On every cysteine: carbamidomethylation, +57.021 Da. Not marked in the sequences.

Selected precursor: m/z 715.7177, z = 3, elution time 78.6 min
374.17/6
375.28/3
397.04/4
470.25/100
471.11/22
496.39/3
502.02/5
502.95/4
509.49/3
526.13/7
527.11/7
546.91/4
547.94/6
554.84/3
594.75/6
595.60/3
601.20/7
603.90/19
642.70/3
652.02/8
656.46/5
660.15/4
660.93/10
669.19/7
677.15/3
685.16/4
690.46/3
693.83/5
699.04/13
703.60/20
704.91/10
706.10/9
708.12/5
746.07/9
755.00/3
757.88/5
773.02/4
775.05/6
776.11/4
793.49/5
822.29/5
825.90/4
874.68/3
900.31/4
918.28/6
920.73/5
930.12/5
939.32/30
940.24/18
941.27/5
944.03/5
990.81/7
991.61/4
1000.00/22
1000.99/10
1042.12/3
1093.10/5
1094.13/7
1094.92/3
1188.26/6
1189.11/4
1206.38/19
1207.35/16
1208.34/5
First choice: GTFGAQM(+15.99)VDLGLPQIVQNLK, 0.90
Precursor mass error: +0.6 ppm
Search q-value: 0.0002
Order taken from the database: G1-L12, P13-I15, N18-L19
Fragment matches:
* 374.17 = y(3)
* 470.25 = y(8)++
* 502.02 = y(4)
* 601.20 = y(5)
* 603.90 = b(12)++
* 939.32 = y(8)
* 940.24 = y(8) M+1
* 1000.00 = b(19)++
* 1206.38 = b(12)
* 1207.35 = b(12) M+1

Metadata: Enzyme: trypsin. Fragmentation technique: CID. Low-resolution MS/MS; allow 0.5 m/z on fragment masses.